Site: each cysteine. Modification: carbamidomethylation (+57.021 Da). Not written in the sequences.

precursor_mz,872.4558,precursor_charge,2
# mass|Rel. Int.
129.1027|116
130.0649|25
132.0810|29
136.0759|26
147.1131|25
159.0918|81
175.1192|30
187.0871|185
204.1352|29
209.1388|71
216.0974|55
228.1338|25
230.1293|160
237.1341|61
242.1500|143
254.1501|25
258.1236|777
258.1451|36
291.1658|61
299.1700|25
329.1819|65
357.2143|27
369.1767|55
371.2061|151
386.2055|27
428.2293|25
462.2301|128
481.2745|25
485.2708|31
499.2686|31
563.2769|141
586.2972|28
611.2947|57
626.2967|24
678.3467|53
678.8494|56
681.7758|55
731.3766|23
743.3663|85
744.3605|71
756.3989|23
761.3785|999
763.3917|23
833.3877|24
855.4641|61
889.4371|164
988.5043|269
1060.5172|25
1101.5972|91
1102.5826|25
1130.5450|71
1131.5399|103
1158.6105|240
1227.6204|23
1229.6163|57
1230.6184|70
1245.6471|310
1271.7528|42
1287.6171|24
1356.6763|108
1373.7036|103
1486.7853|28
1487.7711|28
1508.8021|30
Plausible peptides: {"AWLQSGLVQPTTGNSGK": 0.99}
Molecular formula: C76H122N22O25; Backbone bonds with an ion: 13 of 16; From protein: Uncharacterized protein (NEMVEDRAFT_v1g198667, A7RL30); Residues: 4091-4107; Observed mass: 1742.897 Da; Stretches of unproven order: A1-W2, P10-T11, G13-N14
Annotation: 129.1027 [y1-18], 147.1131 [y1], 159.0918 [imm W], 204.1352 [y2], 216.0974 [int(QS)], 228.1338 [int(VQ)], 230.1293 [a2], 242.1500 [int(LQ)], 258.1236 [b2], 258.1451 [int(SGL)], 291.1658 [y3], 329.1819 [int(LQS)], 357.2143 [int(SGLV)], 371.2061 [b3], 386.2055 [int(LQSG)], 428.2293 [int(WLQ)], 462.2301 [y5], 499.2686 [b4], 563.2769 [y6], 586.2972 [b5], 626.2967 [b6-17], 678.3467 [y14-18(2+)], 678.8494 [y14-17(2+)], 743.3663 [y8-18], 744.3605 [y8-17], 756.3989 [b7], 761.3785 [y8], 855.4641 [b8], 889.4371 [y9], 988.5043 [y10], 1101.5972 [y11], 1158.6105 [y12], 1227.6204 [y13-18], 1245.6471 [y13], 1356.6763 [y14-17], 1373.7036 [y14], 1486.7853 [y15]

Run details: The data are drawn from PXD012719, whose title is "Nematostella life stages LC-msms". Source organism: Nematostella vectensis. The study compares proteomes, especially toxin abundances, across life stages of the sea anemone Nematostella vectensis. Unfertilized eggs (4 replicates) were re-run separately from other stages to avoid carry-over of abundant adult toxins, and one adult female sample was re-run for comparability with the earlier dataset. Cleaved with trypsin. Acquisition details: instrument Q Exactive, fragmentation HCD.